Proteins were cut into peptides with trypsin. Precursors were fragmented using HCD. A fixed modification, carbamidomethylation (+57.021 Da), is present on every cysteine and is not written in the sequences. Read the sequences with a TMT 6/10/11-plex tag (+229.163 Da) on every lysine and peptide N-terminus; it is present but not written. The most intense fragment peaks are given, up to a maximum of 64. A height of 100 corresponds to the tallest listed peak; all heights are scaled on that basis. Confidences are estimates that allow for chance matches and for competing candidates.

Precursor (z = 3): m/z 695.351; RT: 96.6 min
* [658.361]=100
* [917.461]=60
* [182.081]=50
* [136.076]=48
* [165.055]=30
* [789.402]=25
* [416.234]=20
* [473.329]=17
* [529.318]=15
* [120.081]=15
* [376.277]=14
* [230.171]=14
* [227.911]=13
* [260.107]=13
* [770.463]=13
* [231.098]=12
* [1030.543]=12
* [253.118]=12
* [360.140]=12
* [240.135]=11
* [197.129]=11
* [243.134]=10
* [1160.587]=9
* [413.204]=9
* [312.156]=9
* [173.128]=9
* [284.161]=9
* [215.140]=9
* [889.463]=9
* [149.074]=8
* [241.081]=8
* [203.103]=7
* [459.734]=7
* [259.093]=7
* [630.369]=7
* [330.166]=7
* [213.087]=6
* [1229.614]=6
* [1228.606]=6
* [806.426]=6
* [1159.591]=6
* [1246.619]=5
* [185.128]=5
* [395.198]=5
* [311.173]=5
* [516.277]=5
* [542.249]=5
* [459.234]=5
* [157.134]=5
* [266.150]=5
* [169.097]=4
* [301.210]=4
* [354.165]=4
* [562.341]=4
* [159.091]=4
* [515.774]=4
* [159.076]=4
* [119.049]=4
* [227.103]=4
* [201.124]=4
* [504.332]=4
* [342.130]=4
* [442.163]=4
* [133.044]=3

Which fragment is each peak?
y1 +Y = 182.08 | y2 +A = 253.12 | b1 +A = 301.21 | b2 +D = 416.23 | b3 +L = 529.32 | b4 +E = 658.36 | b5 +M = 789.40 | b6 +Q = 917.46 | b7 +I = 1030.54 | b8 +E = 1159.59 | b9 +S = 1246.62 | b9-H2O = 1228.61 | a4 = 630.37 | a6 = 889.46 | internal LA-CO = 157.13 | internal SL-CO = 173.13 | internal LA = 185.13 | internal LT-H2O = 197.13 | internal SL = 201.12 | internal TE-CO = 203.10 | internal TE-H2O = 213.09 | internal LT = 215.14 | internal TE = 231.10 | internal EE-H2O = 241.08 | internal LE = 243.13 | internal EE = 259.09 | internal MQ = 260.11 | internal IES-H2O = 312.16 | internal IES = 330.17 | internal TEE-H2O = 342.13 | internal TEE = 360.14 | immonium Y = 136.08 | cleaved tag = 230.17 | b9-H2O 13C = 1229.61

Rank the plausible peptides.
#1 ADLEMQIESLTEELAY, 0.99

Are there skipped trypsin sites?
Zero.

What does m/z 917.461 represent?
For m/z 917.461, the assignment is b6: the first 6 residues (ADLEMQ), charge 1+.

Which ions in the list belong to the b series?
b1, b2, b3, b4, b5, b6, b7, b8 and b9.